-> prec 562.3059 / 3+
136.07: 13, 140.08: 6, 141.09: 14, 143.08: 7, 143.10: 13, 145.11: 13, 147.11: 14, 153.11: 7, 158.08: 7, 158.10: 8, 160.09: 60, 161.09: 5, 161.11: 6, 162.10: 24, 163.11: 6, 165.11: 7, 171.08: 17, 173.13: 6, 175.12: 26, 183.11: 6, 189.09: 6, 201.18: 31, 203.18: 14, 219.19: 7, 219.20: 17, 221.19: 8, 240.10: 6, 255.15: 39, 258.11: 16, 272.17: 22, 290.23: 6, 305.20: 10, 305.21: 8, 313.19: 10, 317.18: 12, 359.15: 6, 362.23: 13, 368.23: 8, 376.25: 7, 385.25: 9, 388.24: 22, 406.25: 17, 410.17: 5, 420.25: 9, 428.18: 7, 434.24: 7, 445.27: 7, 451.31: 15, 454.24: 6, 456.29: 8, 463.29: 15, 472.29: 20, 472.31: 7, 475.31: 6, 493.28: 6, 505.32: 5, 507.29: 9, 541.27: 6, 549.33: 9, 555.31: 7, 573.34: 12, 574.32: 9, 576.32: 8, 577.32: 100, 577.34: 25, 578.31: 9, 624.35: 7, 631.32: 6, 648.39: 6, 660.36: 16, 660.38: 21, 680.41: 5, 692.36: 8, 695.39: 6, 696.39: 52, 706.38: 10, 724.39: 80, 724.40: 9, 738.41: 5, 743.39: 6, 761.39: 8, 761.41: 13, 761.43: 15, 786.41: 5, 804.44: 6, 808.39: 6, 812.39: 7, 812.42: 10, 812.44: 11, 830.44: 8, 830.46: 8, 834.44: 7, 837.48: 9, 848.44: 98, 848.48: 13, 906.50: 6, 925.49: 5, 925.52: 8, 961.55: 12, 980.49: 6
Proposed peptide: (itraq8)-TGNFISTSTSLPR (99%)
Modifications: an iTRAQ 8-plex tag on the N-terminus | Theoretical neutral mass: 1683.9099 Da | Error: -8.3 ppm | Bond coverage: 12 of 12 | Source protein: U3 small nucleolar RNA-associated protein 18 homolog (Utp18, Q5SSI6) | Position in protein: 217-229 | Species: Mus musculus | Neutral mass: 1683.896 Da | Stretches of unproven order: none
Ion assignments: 175.12 y1 | 255.15 y2-NH3 | 272.17 y2 | 305.21 tag ion | 368.23 y3-NH3 | 385.25 y3 | 406.25 b1 | 445.27 b2-H2O | 463.29 b2 | 472.29 y4 | 549.33 a3 | 573.34 y5 | 577.32 b3 | 631.32 y12-H2O 2+ | 660.36 y6 | 696.39 a4 | 706.38 b4-H2O | 724.40 b4 | 761.41 y7 | 830.44 y8-H2O | 837.48 b5 | 848.44 y8 | 906.50 b6-H2O | 961.55 y9

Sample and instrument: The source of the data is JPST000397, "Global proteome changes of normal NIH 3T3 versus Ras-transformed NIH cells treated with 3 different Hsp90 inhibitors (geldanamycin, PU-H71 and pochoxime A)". Source organism: Mus musculus. Sample details: material: cultured fibroblast cells; time: 24 h treatment; medium: DMEM with 10% fetal bovine serum; mixed in run: normal NIH-3T3 and Ras-transformed NIH-3T3 cells treated with vehicle (DMSO), geldanamycin, PU-H71 or pochoxime A. Enzyme: trypsin. The instrument was TripleTOF 5600.